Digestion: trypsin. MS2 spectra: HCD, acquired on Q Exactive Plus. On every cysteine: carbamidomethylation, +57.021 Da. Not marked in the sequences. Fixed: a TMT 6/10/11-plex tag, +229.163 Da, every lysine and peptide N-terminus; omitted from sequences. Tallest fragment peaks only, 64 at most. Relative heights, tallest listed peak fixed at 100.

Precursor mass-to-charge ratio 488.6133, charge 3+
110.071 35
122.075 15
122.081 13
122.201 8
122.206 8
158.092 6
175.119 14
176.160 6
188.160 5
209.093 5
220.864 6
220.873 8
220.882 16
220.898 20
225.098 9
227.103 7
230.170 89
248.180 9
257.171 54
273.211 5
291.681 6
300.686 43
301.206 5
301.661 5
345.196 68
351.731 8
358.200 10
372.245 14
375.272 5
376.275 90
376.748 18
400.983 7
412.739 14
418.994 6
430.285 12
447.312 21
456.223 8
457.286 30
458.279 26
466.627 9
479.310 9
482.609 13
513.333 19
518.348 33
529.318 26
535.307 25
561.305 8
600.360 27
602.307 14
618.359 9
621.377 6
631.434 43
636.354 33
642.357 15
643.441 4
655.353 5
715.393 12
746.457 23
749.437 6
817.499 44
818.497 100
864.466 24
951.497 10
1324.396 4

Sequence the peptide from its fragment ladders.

Taking the precursor at m/z 488.6133 with its charge of 3+, we get a neutral mass of 1462.818 Da.

We read the y series from the C-terminus, starting from water plus a proton (19.018):
y1 376.275: +357.257 = K(+229.16)
y2 513.333: +137.058 = H
y3 600.360: +87.027 = S
y4 715.393: +115.033 = D
Mass difference, last y ion to MH+: 748.43 = a gap, left open

The b ladder begins at 1.007 (a proton) and is read from the N-terminus:
b1 301.206: +300.199 = A with the terminal +229.16
b2 372.245: +71.039 = A
b3 535.307: +163.062 = Y
b4 636.354: +101.047 = T
b5 749.437: +113.083 = L/I
b6 864.466: +115.029 = D
b7 951.497: +87.031 = S
Whole peptide (MH+, less water) minus the last b ion: 494.32 = possibly H + K(+229.16)

Assigned peptide AAYTLDSHK, theoretical mass 1462.819 Da. Caveat: nothing in these steps tells L from I.

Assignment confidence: very high, 99%
Assigned peaks: 110.071: imm H, 230.170: whole tag, 257.171: y2++, 273.211: a1, 291.681: y3-H2O++, 300.686: y3++, 301.206: b1, 358.200: y4++, 372.245: b2, 376.275: y1, 482.609: prec-H2O+++, 513.333: y2, 535.307: b3, 600.360: y3, 636.354: b4, 715.393: y4, 749.437: b5, 864.466: b6, 951.497: b7